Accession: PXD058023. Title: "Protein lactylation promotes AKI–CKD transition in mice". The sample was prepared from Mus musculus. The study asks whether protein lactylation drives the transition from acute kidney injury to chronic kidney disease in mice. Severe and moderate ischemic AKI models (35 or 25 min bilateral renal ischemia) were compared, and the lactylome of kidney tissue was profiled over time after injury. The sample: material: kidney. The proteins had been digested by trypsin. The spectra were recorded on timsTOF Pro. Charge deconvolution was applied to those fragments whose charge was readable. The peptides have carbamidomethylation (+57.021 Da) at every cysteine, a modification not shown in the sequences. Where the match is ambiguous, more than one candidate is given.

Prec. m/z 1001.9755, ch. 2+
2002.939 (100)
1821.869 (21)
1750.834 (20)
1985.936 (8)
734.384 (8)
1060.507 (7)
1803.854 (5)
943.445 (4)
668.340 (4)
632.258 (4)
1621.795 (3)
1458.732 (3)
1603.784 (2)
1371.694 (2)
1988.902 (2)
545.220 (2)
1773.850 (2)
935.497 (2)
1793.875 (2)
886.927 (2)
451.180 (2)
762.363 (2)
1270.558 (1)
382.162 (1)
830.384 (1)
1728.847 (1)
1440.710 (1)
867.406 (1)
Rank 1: TEISFRPNDPK(+86.04)SYEAY
Confidence: 90%
Bonds covered: 9 of 15; From protein: Sodium/potassium-transporting ATPase subunit beta-1 (Atp1b1, P14094); Residues: 86-101; Species: Mus musculus; Termini: one end was not made by the enzyme
Annotation:
2002.939 (100) precursor
1821.869 (21) b15
1750.834 (20) b14
1985.936 (8) ?
734.384 (8) b6
1060.507 (7) b9
1803.854 (5) b15-H2O
943.445 (4) y7
668.340 (4) ?
632.258 (4) y5
1621.795 (3) b13
1458.732 (3) b12
1603.784 (2) b13-H2O
1371.694 (2) b11
1988.902 (2) ?
545.220 (2) y4
1773.850 (2) ?
935.497 (2) ?
1793.875 (2) a15
886.927 (2) y14 2+
451.180 (2) int SYEA
762.363 (2) int PK(+86.04)SYEA
1270.558 (1) ?
382.162 (1) y3
830.384 (1) y13 2+
1728.847 (1) ?
1440.710 (1) b12-H2O
867.406 (1) b14-NH3 2+